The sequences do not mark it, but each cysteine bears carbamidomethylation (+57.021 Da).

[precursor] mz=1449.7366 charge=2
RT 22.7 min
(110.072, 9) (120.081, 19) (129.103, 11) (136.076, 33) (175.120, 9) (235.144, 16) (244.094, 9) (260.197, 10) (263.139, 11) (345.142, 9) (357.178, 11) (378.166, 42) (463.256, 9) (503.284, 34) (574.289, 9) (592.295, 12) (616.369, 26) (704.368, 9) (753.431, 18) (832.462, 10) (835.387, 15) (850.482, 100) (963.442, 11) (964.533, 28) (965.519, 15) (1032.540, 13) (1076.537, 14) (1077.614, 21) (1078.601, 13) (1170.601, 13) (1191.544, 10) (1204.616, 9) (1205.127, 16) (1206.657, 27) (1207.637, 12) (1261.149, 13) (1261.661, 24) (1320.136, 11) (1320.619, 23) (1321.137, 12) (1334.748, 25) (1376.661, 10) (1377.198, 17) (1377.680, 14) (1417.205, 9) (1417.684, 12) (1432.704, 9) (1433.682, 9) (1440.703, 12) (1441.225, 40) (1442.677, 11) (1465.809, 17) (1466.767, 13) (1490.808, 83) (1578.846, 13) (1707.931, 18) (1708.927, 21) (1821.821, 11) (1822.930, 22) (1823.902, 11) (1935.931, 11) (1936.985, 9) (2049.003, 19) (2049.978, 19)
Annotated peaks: 260.20 -> y2 +LK | 503.28 -> y4 +NE | 616.37 -> y5 +L | 753.43 -> y6 +H | 850.48 -> y7 +P | 964.53 -> y8 +N | 1077.61 -> y9 +L | 1206.66 -> y10 +E | 1334.75 -> y11 +K | 1465.81 -> y12 +M | 1578.85 -> y13 +L | 1707.93 -> y14 +E | 1822.93 -> y15 +D | 1032.54 -> y17++ +QI | 1204.62 -> y20++ +TQD | 1261.15 -> y21++ +L | 263.14 -> b2 +YV | 378.17 -> b3 +D | 592.30 -> b5 +LT | 835.39 -> b7 +QD | 963.44 -> b8 +Q | 1076.54 -> b9 +I | 1191.54 -> b10 +D | 1320.62 -> b11 +E | 1433.68 -> b12 +L | 1821.82 -> b15 +MKE | 2049.00 -> b17 +LN | 1320.14 -> b22++ | 1376.66 -> b23++ +L | 129.10 -> y1-H2O | 832.46 -> y7-H2O | 574.29 -> b5-H2O | 235.14 -> a2 | 1440.70 -> precursor-H2O++ | 1441.23 -> precursor-NH3++ | 244.09 -> internal-QD | 345.14 -> internal-TQD | 357.18 -> internal-DQI | 110.07 -> imm H | 136.08 -> imm Y | 1205.13 -> y20++ isotope | 1261.66 -> y21++ isotope | 1708.93 -> y14 isotope
Candidates:
#1 YVDLTQDQIDELMKELNPHLNELK (secure)
Modified residues: none
Elemental formula: C127H204N32O43S
Precursor error: +3.6 ppm
Explained intensity: 72%
Bonds covered: 20 of 23
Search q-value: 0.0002
Protein match: PhIL1 interacting protein PIP2 (PF3D7_1431100, Q8ILF4)
Residues: 261-284
Organism: Plasmodium falciparum
Precursor neutral mass: 2897.459 Da
Residues the ladder does not order: Y1-V2, Q6-D7, N21-E22

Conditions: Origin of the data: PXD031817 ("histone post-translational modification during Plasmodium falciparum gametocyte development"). organism=Plasmodium falciparum 3D7. Conditions of this sample: strain: 3D7; material: gametocytes; extract: acid-extracted histones, in-gel digest. The proteins underwent trypsin digestion. Instrument used: Q Exactive Plus.